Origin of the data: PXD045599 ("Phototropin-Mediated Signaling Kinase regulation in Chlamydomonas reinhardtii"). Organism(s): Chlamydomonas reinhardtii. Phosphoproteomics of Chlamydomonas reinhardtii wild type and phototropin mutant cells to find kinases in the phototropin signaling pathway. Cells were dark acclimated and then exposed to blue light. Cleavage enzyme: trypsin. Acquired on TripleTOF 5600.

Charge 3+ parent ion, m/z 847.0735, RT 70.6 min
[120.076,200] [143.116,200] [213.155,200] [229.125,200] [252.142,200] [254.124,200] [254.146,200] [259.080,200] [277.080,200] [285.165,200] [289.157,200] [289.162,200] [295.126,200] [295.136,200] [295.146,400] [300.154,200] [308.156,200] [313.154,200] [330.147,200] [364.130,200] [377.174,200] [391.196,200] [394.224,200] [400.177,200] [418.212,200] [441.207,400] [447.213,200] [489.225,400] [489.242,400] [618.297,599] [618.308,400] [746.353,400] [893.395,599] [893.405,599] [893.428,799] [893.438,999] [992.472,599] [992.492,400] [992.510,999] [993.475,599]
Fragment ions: a2+ at 143.116, y2+ at 289.162, b3+ at 300.154, y3+ at 418.212, y7++ at 447.213, y4+ at 489.242, y6+ at 746.353, y7+ at 893.405, y8+ at 992.472, y8+ M+1 at 993.475
Call: GLETTDGVM[+15.9949]ESPQSVVFQEAENR
Certainty: 0.90
Calculated monoisotopic mass: 2538.1544 Da | Error: +17.4 ppm | Matched intensity: 26% | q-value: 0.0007 | Organism: Chlamydomonas reinhardtii | Order not shown by the fragments: G1-E3, T4-V15, Q18-E19, N22-R23